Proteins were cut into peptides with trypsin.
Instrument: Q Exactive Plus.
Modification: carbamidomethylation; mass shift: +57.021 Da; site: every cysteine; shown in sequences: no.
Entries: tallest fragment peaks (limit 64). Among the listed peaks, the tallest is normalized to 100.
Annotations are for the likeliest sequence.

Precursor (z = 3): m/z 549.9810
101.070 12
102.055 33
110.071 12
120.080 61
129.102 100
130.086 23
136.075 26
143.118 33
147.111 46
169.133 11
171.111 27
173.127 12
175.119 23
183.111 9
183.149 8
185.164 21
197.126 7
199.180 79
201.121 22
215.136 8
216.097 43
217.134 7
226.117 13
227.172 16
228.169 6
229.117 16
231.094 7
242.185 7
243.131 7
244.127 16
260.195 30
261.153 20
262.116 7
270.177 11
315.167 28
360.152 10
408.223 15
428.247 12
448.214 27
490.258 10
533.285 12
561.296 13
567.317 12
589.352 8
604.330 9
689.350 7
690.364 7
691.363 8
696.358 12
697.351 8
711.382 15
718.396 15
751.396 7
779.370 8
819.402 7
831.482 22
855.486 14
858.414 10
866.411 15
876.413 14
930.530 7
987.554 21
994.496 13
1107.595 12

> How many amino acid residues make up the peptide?
15 residues.

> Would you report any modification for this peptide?
No modification to report.

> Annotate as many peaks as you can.
imm(Q) = 101.070 | imm(E) = 102.055 | imm(F) = 120.080 | y1-H2O+ = 129.102 | y1-NH3+ = 130.086 | y1+ = 147.111 | a2+ = 199.180 | internal-ASG = 216.097 | b2+ = 227.172 | y2-H2O+ = 242.185 | y2+ = 260.195 | y4-H2O+ = 428.247 | y5+ = 533.285 | y6+ = 604.330 | y13++ = 711.382 | y7+ = 751.396 | y8+ = 866.411 | y9+ = 994.496 | y10+ = 1107.595

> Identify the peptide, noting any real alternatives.
LISQVIKDFASGEIK (prob. 99%)

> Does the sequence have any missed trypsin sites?
The missed-cleavage count is 1, with no cut after K7.

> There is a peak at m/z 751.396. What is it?
Identity of m/z 751.396: y7+ - the last 7 residues (FASGEIK), charge 1+.